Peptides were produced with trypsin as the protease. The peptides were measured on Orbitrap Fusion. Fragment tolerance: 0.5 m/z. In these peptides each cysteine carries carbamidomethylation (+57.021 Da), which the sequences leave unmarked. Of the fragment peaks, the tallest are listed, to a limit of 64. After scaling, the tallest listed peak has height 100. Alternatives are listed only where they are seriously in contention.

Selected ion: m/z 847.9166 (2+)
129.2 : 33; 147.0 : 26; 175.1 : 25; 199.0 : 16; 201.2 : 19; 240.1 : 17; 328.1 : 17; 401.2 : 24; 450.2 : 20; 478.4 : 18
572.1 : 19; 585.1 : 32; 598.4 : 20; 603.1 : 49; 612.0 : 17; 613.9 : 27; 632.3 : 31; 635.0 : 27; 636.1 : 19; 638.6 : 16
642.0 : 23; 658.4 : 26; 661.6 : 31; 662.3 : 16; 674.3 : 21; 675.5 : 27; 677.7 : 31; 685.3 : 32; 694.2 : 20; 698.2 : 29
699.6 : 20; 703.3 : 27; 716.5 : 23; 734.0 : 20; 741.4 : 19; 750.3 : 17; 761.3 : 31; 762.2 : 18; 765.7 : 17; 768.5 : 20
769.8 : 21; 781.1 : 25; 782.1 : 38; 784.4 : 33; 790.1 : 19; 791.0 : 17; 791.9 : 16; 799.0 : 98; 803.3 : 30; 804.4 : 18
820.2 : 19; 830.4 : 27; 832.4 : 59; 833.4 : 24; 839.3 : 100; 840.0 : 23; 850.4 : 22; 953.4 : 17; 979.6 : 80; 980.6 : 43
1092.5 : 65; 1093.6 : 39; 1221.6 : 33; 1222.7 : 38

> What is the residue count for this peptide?
Length: 14 residues.

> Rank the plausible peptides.
ESEKELFAEAEKER - 0.99

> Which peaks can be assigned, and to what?
175.1 y1+ | 199.0 b2-H2O+ | 328.1 b3-H2O+ | 603.1 b5+ | 632.3 y5+ | 675.5 y11++ | 698.2 b6-H2O+ | 761.3 y6+ | 762.2 y6+ iso1 | 832.4 y7+ | 833.4 y7+ iso1 | 839.3 parent-H2O++ | 979.6 y8+ | 980.6 y8+ iso1 | 1092.5 y9+ | 1093.6 y9+ iso1 | 1221.6 y10+

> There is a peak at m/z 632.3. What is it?
Peak m/z 632.3 -> y5+: the last 5 residues (AEKER), charge 1+.

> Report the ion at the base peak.
That peak, m/z 839.3, is parent-H2O++: the whole peptide after loss of water.